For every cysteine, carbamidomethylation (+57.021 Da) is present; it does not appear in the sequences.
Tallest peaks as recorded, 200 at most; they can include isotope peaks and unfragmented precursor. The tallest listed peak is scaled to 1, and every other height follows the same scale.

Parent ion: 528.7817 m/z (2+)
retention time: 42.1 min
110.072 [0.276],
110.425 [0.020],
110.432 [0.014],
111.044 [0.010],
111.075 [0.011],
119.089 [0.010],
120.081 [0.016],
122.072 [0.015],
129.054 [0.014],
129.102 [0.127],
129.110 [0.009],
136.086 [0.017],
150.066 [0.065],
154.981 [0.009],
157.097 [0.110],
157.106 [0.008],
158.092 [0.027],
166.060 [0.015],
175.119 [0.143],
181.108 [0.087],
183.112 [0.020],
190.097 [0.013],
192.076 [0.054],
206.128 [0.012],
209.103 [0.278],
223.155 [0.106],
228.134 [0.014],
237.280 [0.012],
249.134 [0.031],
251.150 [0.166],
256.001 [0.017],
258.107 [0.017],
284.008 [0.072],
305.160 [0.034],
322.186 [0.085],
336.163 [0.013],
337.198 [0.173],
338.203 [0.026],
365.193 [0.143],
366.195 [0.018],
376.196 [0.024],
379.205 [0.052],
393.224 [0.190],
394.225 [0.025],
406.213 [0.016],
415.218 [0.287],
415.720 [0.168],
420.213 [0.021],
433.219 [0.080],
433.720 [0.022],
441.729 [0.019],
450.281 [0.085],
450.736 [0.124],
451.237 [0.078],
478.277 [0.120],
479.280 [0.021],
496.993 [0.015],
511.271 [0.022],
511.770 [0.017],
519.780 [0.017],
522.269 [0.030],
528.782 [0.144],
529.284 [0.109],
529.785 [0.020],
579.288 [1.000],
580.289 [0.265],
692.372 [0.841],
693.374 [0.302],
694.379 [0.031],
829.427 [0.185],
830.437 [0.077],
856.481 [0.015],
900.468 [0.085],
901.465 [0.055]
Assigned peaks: y5 (579.288), y6 (692.372), y6 isotope (693.374), y7²⁺ (415.218), internal-AH (209.103), H immonium (110.072), y5 isotope (580.289), y3 (393.224), y7 (829.427), a4 (337.198), y7²⁺ isotope (415.720), internal-HL (251.150), precursor²⁺ (528.782), y1 (175.119), b4 (365.193), a2 (129.102), y8²⁺ (450.736), b5 (478.277), b2 (157.097), precursor²⁺ isotope (529.284), internal-HL-CO (223.155), internal-AH-CO (181.108), y8 (900.468), a5 (450.281), y2 (322.186), y8²⁺ isotope (451.237), y7 isotope (830.437), y8 isotope (901.465), internal-AHLG (379.205), y2-NH3 (305.160), y6 2nd isotope (694.379), y4 (522.269), y1-NH3 (158.092), a4 isotope (338.203), y3 isotope (394.225), y3-NH3 (376.196), b5 isotope (479.280), precursor²⁺ 2nd isotope (529.785), b9²⁺ (441.729), b4 isotope (366.195), internal-GEA (258.107), precursor-H2O²⁺ (519.780), y7-H2O²⁺ (406.213), F immonium (120.081), b3 (228.134), y1-H2O (157.106)
Peptide: GVAHLGEAFR
Estimated confidence: 0.99
Competing matches: none in contention
Formula: C47H73N15O13
Error: -2.3 ppm
Intensity explained: 91%
Protein's organism: Homo sapiens

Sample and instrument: Taxon: Homo sapiens. Ions fragmented via HCD.